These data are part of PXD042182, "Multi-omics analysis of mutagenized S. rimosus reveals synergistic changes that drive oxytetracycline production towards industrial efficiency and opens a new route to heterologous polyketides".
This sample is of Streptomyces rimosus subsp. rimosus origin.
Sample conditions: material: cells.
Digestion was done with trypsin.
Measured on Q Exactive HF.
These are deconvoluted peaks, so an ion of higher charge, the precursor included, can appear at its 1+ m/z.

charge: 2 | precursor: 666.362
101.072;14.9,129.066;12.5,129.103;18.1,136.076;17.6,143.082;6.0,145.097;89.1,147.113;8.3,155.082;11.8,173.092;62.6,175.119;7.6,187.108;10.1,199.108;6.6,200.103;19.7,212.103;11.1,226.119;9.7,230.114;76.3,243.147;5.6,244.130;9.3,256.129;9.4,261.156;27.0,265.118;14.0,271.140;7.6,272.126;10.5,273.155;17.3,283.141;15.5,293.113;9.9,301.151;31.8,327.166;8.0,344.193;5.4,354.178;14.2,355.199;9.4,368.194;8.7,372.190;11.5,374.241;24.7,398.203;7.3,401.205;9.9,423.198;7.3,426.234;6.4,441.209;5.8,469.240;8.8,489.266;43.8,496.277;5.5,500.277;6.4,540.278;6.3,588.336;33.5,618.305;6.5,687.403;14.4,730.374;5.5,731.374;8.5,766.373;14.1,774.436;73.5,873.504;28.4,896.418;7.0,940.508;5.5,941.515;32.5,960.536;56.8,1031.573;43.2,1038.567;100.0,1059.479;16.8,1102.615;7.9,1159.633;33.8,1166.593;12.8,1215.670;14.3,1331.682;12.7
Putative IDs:
- TAGAASVSVVDLNK | almost certain, 99%
Mods: none | Formula: C56H98N16O21 | Intensity explained: 69% | Bonds covered: 12 of 13 | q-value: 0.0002 | Source protein: 2-deoxy-scyllo-inosamine dehydrogenase (tdh, A0ABY3Z938) | Protein positions: 182-195 | Organism: Streptomyces rimosus | Order not fixed by the main ion series: T1-A2
Peaks accounted for: y1 at 147.113, y2 at 261.156, y3 at 374.241, y4 at 489.266, y5 at 588.336, y6 at 687.403, y7 at 774.436, y8 at 873.504, y9 at 960.536, y10 at 1031.573, y11 at 1102.615, y12 at 1159.633, b2 at 173.092, b3 at 230.114, b4 at 301.151, b5 at 372.190, y1-H2O at 129.103, y2-H2O at 243.147, y2-NH3 at 244.130, b2-H2O at 155.082, b3-H2O at 212.103, b4-H2O at 283.141, b5-H2O at 354.178, b6-H2O at 441.209, b7-H2O at 540.278, a2 at 145.097, a4 at 273.155, a5 at 344.193, internal AG-CO at 101.072, internal AG at 129.066, internal AA at 143.082, internal SV at 187.108, internal AGA at 200.103, internal AGAA at 271.140, internal SVVD at 401.205